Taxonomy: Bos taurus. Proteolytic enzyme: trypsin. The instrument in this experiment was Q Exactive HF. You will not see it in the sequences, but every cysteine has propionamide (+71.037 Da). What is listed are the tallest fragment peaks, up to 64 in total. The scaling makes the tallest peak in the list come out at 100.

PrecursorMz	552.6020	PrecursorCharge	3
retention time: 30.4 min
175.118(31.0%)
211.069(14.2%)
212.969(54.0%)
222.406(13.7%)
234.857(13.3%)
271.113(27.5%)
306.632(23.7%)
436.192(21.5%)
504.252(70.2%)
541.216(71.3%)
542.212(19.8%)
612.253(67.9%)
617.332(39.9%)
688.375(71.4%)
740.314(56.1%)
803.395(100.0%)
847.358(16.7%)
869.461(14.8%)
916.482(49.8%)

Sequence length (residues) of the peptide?
Its length is 15 residues.

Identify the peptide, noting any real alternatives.
* HGTCAAQLDALNSQR, 99%

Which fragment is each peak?
175.118 (y1), 271.113 (b5^2), 306.632 (b6^2), 504.252 (y4), 541.216 (b5), 612.253 (b6), 617.332 (y5), 688.375 (y6), 740.314 (b7), 803.395 (y7), 916.482 (y8)

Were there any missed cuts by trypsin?
No missed sites.

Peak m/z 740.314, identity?
Peak at m/z 740.314, assigned b7: the first 7 residues (HGTCAAQ), charge 1+.

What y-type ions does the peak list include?
y1, y4, y5, y6, y7 and y8.